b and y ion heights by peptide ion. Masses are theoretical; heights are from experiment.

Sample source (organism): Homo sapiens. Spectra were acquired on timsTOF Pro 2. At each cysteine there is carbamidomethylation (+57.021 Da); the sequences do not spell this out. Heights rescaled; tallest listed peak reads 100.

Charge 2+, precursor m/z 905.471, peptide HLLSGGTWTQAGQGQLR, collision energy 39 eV
451.266 83 b4
658.363 100 y6
666.357 58 b7
729.400 67 y7
857.459 65 y8
953.484 58 b9
1081.542 13 b10
1359.676 62 y13
1446.708 62 y14
1559.792 14 y15

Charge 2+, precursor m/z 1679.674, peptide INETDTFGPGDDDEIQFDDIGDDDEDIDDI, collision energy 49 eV
362.156 48 y3
458.225 41 b4
475.240 24 y4
573.251 47 b5
590.267 46 y5
674.299 33 b6
719.309 31 y6
821.368 54 b7
834.336 41 y7
878.389 100 b8
949.363 15 y8
1032.463 39 b10
1121.412 35 y10
1147.490 37 b11
1234.496 12 y11
1262.517 33 b12
1349.523 6 y12
1464.550 16 y13
1506.587 33 b14
1611.618 29 y14
1619.671 35 b15

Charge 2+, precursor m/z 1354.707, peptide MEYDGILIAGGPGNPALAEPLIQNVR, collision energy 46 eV
516.289 100 y4
822.370 42 b7
839.510 49 y7
968.552 28 y8
1120.534 58 b11

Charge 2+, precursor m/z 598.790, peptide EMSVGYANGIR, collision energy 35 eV
459.267 14 y4
530.305 37 y5
693.368 38 y6
750.389 100 y7
849.458 40 y8
936.490 6 y9
1067.530 12 y10

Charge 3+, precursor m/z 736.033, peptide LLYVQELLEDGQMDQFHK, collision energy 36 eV
390.239 74 b3
431.240 65 y3
553.240 100 y9++
559.299 54 y4
617.366 93 b5
674.304 67 y11++
674.326 29 y5
746.408 28 b6
859.396 63 y14++
859.492 40 b7
908.930 46 y15++
933.425 60 y7
990.446 71 y8
990.462 27 y16++
1105.473 9 y9
1234.516 41 y10
1347.600 25 y11

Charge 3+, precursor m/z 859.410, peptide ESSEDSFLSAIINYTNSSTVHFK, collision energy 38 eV
294.181 10 y2
304.114 96 b3
431.240 53 y3
433.157 62 b4
530.309 22 y4
548.183 41 b5
592.291 58 y10++
631.356 47 y5
635.216 39 b6
649.312 34 y11++
705.854 68 y12++
718.388 36 y6
762.396 58 y13++
782.284 60 b7
797.915 49 y14++
805.420 27 y7
841.431 58 y15++
895.368 31 b8
897.973 100 y16++
919.463 81 y8
971.507 35 y17++
1015.023 80 y18++
1020.511 97 y9
1053.437 55 b10
1072.537 74 y19++
1137.058 97 y20++
1166.521 17 b11
1180.574 98 y21++
1183.574 65 y10
1215.558 58 b22++
1279.605 39 b12
1297.617 52 y11
1410.701 32 y12
1523.785 8 y13

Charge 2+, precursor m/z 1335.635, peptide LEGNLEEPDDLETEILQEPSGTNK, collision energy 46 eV
603.310 59 y6
732.352 100 y7
785.368 34 b7
1225.558 12 b11
1316.669 11 y12

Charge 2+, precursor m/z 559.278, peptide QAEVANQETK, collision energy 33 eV
248.160 60 y2
329.146 46 b3
505.262 52 y4
619.305 60 y5
690.342 47 y6
789.410 100 y7
918.453 34 y8
989.490 59 y9

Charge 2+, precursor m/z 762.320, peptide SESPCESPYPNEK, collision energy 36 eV
304.114 48 b3
401.167 49 b4
487.251 67 y4
561.197 79 b5
650.314 53 y5
690.240 41 b6
747.367 100 y6
777.272 69 b7
834.399 89 y7
963.442 27 y8
1123.472 9 y9
1134.441 43 b10
1220.525 13 y10
1307.557 9 y11